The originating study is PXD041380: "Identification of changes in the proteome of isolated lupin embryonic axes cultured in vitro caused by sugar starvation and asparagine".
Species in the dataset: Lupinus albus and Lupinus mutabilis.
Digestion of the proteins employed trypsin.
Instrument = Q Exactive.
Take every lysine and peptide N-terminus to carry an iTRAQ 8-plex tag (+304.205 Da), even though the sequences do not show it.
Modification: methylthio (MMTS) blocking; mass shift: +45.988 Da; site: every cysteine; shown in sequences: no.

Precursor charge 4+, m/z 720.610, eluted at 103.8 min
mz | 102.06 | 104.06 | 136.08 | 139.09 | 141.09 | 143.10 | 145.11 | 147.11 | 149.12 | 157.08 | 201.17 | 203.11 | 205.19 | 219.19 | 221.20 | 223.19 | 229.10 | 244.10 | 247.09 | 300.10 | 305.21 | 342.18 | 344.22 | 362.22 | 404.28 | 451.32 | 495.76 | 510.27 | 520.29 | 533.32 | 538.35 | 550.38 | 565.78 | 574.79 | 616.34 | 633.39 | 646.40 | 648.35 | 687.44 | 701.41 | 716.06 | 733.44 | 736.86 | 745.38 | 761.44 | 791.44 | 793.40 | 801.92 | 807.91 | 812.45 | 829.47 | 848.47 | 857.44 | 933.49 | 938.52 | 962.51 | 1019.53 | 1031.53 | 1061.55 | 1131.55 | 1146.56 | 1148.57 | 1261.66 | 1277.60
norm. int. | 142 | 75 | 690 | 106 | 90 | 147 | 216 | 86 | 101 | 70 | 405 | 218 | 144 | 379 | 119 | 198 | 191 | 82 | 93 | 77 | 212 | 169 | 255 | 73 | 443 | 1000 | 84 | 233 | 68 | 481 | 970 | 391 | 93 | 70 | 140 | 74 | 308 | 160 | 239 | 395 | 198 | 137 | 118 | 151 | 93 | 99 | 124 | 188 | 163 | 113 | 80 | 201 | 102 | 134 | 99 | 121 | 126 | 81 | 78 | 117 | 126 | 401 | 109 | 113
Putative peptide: VELSDNGELNNLMDSDQYSK (prob. 99%)
Molecular formula: C107[13C]14H195N31[15N]2O45S | Calculated monoisotopic mass: 2878.4116 Da | Share of listed intensity explained: 43% | Order not fixed by the main ion series: N10-L12, S15-D16
Matched peaks: 305.21 = intact tag, 404.28 = b1, 451.32 = y1, 533.32 = b2, 538.35 = y2, 646.40 = b3, 701.41 = y3, 733.44 = b4, 812.45 = y4-NH3, 829.47 = y4, 848.47 = b5, 962.51 = b6, 1019.53 = b7, 1031.53 = y6, 1131.55 = b8-NH3, 1146.56 = y7, 1148.57 = b8, 1261.66 = b9, 1277.60 = y8